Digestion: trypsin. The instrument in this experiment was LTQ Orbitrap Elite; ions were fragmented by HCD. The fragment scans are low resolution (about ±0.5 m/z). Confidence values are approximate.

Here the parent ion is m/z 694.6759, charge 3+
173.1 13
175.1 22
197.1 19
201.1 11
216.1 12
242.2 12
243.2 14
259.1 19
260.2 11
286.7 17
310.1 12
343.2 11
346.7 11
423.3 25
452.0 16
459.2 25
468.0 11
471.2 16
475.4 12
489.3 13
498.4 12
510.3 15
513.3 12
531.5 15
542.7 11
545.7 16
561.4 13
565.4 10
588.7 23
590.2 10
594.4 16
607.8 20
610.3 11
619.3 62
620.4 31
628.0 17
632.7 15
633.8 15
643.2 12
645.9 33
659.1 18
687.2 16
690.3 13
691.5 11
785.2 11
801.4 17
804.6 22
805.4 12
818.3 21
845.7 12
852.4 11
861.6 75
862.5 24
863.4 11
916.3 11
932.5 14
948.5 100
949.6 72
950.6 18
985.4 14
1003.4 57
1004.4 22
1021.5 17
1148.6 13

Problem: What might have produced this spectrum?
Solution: AMTGGATASDASISGNAPVYLK
Chance of being right: 0.99
Not ruled out: n/a

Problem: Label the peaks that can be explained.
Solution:
a2+	175.1
y2-NH3+	243.2
b4-H2O+	343.2
y3+	423.3
b11++	468.0
b6+	489.3
y10++	531.5
b7+	590.2
y5+	619.3
y5+ iso1	620.4
y7+	804.6
y7+ iso1	805.4
y8+	861.6
y8+ iso1	862.5
y9+	948.5
y9+ iso1	949.6
b12-H2O+	1003.4
b12-H2O+ iso1	1004.4
b12+	1021.5
y11+	1148.6

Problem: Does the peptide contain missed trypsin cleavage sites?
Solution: Zero missed sites.